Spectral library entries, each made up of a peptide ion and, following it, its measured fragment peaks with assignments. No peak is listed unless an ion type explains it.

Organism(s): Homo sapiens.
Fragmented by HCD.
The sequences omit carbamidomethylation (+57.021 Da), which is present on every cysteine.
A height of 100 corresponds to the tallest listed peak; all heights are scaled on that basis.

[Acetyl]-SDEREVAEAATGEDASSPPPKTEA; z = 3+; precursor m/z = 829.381
187.071  5 internal GE
201.087  10 y2-H2O
226.155  4 internal PK
231.097  6 internal TE
288.119  4 internal TGE
302.099  5 internal GED
323.208  8 internal PPK
370.203  23 y7^2+
403.146  15 internal TGED
415.189  5 b7^2+
420.263  10 internal PPPK
479.709  10 b8^2+
515.227  14 b9^2+
541.264  10 y11-H2O^2+
545.294  11 y5
550.746  7 b10^2+
592.263  5 b11-H2O^2+
601.270  11 b11^2+
620.775  8 b12-H2O^2+
642.345  37 y6
650.355  7 internal PPPKTE
685.292  6 b13-H2O^2+
721.393  5 y7-H2O
739.399  100 y7
742.812  10 b14-H2O^2+
758.334  22 b6
826.434  17 y8
913.464  12 y9
958.412  38 b8
984.495  6 y10
1029.450  31 b9
1099.527  7 y11
1100.491  44 b10
1201.531  14 b11
1258.565  7 b12
1285.598  7 y13
1387.614  8 b13
1502.618  5 b14
1747.746  6 b17
ID confidence: firm

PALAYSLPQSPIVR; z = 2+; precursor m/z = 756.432
136.076  8 immonium Y
141.102  13 a2
169.097  36 b2
175.119  6 y1
183.149  2 internal LP-CO
185.128  2 internal AL
211.144  1 internal LP
226.119  2 internal PQ
254.186  2 a3
256.165  2 internal ALA
282.181  32 b3
313.152  2 internal PQS
325.224  9 a4
353.218  23 b4
398.738  3 y7^2+
467.299  3 y4-NH3
484.322  5 y4
488.287  9 a5
516.282  6 b5
571.357  5 y5
575.318  2 a6
585.301  5 b6-H2O
603.316  5 b6
698.386  4 b7-H2O
699.412  4 y6
779.440  4 y7-NH3
796.467  100 y7
909.550  16 y8
978.573  1 y9-H2O
996.583  42 y9
1141.643  1 y10-H2O
1159.647  34 y10
1230.686  20 y11
1343.772  8 y12
1414.804  3 y13
ID confidence: firm